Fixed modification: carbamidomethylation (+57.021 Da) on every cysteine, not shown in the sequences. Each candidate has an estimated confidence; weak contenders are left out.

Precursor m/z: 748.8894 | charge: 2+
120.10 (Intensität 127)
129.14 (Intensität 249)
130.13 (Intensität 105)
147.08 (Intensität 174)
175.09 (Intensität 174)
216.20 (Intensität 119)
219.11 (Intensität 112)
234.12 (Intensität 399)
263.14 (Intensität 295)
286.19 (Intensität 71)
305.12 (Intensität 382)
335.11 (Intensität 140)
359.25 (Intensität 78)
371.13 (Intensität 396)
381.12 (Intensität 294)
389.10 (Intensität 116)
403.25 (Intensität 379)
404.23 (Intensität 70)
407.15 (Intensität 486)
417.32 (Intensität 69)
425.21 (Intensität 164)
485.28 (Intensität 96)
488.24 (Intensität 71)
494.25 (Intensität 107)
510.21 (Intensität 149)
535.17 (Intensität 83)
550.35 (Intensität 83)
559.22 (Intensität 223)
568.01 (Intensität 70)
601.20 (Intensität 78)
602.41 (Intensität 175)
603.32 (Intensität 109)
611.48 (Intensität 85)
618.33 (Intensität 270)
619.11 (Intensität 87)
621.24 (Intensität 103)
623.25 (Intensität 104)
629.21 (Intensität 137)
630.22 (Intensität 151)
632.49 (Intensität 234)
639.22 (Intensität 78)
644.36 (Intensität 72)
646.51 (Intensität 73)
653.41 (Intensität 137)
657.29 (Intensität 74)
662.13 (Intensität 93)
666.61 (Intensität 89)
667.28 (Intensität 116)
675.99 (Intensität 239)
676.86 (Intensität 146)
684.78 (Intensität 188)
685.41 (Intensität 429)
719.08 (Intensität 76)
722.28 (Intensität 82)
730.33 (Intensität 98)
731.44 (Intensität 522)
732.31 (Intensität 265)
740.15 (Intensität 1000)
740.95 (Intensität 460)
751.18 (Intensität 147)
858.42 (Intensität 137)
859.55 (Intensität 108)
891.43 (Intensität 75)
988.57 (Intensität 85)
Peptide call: VFRPETKEEFSK
Assignment confidence: 99%
Mods: none | Elemental formula: C68H105N17O21 | Precursor error: -1.9 ppm | Explained intensity: 36% | Backbone bonds with an ion: 8 of 11 | Protein: 3 beta-hydroxysteroid dehydrogenase/Delta 5-->4-isomerase type 1 (Hsd3b1, P24815) | Residues: 38-49 | Precursor neutral mass: 1495.764 Da | Residues the ladder does not order: V1-R3, P4-E5
Interpreted peaks: 120.10: Imm-F | 129.14: y1-H2O | 147.08: y1 | 219.11: a2 | 234.12: y2 | 381.12: y3 | 403.25: b3 | 404.23: b3 iso1 | 494.25: b8++ | 510.21: y4 | 601.20: a5 | 621.24: y5-H2O | 629.21: b5 | 632.49: b10++ | 639.22: y5 | 675.99: b11++ | 730.33: b6 | 740.15: prec-H2O++ | 858.42: b7

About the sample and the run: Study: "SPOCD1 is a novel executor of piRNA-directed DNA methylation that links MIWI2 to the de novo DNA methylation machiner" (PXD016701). Source species: Mus musculus. Sample details: material: foetal testis; time: embryonic day 16.5; genotype: wild type; treatment: benzonase; extract: anti-HA immunoprecipitation. Cleaved with trypsin. Precursors were fragmented using HCD; instrument: Orbitrap Fusion Lumos. Fragment masses are of low resolution, good to about 0.5 m/z.